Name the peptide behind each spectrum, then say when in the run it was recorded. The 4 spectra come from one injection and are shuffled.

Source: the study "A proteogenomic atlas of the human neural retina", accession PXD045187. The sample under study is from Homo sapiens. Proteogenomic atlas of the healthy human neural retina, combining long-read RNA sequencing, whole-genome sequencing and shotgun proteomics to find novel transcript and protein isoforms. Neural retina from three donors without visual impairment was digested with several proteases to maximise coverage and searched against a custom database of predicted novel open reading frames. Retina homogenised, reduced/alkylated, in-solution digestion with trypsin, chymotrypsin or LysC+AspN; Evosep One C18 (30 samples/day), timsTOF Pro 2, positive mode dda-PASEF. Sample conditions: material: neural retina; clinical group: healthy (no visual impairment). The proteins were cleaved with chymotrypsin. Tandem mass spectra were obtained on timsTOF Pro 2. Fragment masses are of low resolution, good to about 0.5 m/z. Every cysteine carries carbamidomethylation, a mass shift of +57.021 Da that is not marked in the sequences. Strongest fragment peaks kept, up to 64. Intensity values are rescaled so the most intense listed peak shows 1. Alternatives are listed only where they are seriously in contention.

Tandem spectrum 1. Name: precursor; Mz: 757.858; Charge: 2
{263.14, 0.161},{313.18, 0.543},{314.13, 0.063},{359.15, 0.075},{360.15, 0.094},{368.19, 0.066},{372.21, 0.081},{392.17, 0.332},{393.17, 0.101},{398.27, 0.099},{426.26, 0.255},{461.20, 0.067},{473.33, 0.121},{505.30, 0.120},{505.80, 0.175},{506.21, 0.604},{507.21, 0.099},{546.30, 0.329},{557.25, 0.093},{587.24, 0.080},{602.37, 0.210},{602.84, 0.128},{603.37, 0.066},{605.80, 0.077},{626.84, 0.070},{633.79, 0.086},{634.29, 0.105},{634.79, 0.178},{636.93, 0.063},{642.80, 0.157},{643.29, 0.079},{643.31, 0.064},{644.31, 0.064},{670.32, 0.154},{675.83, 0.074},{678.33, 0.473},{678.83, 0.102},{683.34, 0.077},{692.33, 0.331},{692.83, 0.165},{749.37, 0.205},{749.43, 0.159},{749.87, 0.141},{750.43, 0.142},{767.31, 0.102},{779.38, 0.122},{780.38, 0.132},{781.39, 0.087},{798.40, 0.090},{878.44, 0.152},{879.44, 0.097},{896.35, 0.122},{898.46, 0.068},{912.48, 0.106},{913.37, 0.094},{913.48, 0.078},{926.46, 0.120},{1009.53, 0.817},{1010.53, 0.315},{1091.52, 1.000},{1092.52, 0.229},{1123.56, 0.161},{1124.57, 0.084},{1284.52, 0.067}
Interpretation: FDENPYFENKVL 0.99
Ions assigned: b2 (263.14), y3 (359.15), b3 (392.17), b3 iso1 (393.17), y4 (473.33), y8++ (505.30), b4 (506.21), b4 iso1 (507.21), y5 (602.37), y10++ (626.84), b10++ (642.80), b11++ (692.33), y6 (749.43), b7-NH3 (896.35), y7 (912.48), y8 (1009.53), y8 iso1 (1010.53), y9 (1123.56), y9 iso1 (1124.57), b10 (1284.52)
RT: 30.7 min

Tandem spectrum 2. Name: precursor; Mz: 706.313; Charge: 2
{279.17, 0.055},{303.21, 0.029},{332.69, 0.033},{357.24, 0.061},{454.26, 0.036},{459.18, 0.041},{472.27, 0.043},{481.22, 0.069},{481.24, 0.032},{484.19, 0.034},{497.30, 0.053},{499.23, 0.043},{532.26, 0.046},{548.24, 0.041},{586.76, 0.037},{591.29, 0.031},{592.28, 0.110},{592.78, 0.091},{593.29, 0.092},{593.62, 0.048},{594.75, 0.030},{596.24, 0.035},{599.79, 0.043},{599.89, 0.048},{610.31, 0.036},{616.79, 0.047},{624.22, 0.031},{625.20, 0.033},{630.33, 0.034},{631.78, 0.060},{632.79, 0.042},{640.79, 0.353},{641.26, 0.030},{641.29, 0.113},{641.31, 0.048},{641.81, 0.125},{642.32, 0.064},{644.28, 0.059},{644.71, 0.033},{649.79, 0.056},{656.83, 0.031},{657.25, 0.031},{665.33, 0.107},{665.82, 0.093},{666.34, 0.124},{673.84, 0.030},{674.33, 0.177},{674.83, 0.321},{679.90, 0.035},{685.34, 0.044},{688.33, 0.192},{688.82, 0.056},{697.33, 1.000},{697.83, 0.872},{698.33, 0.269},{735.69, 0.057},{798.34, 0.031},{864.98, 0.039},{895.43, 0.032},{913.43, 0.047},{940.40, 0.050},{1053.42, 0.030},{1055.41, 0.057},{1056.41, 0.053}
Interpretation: EVKDSKEDSDM[Oxidation]L 0.99
Ions assigned: y2 (279.17), b3 (357.24), b4-H2O (454.26), b4 (472.27), y4 (481.22), y10++ (592.28), y5 (596.24), b11++ (640.79), prec-H2O++ (697.33), b7-H2O (798.34), b8-H2O (913.43), y8 (940.40), y9 (1055.41)
RT: 9.3 min

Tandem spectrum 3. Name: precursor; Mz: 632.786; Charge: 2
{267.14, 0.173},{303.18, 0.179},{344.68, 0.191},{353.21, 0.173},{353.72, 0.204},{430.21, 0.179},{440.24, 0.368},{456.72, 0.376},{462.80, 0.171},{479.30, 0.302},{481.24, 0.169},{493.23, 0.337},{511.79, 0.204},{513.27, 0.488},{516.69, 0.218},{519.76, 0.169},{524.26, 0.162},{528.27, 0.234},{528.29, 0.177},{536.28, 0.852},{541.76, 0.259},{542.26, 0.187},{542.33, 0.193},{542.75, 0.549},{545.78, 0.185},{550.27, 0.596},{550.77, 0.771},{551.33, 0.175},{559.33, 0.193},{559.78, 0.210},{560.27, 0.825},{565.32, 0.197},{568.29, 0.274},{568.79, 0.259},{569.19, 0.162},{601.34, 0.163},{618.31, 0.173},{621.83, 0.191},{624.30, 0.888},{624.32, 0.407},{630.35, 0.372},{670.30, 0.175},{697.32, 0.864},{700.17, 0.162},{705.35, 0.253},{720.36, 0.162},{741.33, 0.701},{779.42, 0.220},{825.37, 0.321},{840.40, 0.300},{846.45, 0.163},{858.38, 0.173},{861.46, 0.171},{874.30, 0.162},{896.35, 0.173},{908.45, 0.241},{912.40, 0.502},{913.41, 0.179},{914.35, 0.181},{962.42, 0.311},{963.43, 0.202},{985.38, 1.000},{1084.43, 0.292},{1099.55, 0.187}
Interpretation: [Gln->pyro-Glu]-QQISQHQEHF 0.99
Ions assigned: y2 (303.18), b3 (353.21), b4 (440.24), y7++ (456.72), y8++ (513.27), y4-H2O (542.26), b5-H2O or b9++ (550.27), y4 (560.27), b5 (568.29), y5 (697.32), b6 (705.35), y6 (825.37), y7 (912.40), y7 iso1 (913.41), b8 (962.42), b8 iso1 (963.43), b9 (1099.55)
RT: 16.3 min

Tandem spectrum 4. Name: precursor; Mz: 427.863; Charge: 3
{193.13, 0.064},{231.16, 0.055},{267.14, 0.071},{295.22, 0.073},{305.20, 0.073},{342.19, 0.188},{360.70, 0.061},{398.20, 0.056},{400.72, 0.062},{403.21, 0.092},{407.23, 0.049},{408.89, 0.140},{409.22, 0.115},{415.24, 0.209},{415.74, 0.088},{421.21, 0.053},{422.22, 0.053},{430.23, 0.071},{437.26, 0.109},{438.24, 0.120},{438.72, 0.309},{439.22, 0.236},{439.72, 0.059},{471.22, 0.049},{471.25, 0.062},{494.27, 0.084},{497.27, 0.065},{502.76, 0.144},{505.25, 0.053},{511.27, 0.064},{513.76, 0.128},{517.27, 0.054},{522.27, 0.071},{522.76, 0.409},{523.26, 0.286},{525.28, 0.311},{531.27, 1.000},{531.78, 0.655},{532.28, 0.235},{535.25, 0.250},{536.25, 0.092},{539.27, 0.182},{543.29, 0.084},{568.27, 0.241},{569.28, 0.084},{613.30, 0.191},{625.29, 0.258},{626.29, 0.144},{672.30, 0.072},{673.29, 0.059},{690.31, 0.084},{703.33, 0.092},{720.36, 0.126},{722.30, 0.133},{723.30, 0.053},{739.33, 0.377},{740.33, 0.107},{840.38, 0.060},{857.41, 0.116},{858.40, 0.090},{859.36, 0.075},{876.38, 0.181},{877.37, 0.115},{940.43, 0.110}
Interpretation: GYGKHNGPEHW 0.99
Ions assigned: a2 (193.13), y2 (342.19), y10+++ (408.89), y7++ (438.72), y3 (471.25), y8++ (502.76), y9-H2O++ (522.27), b5-H2O (525.28), y9++ (531.27), b10++ (539.27), b5 (543.29), y4 (568.27), y4 iso1 (569.28), y5 (625.29), y6-NH3 (722.30), y6-NH3 iso1 (723.30), y6 (739.33), y6 iso1 (740.33), y7 (876.38), y7 iso1 (877.37), b9 (940.43)
RT: 9.3 min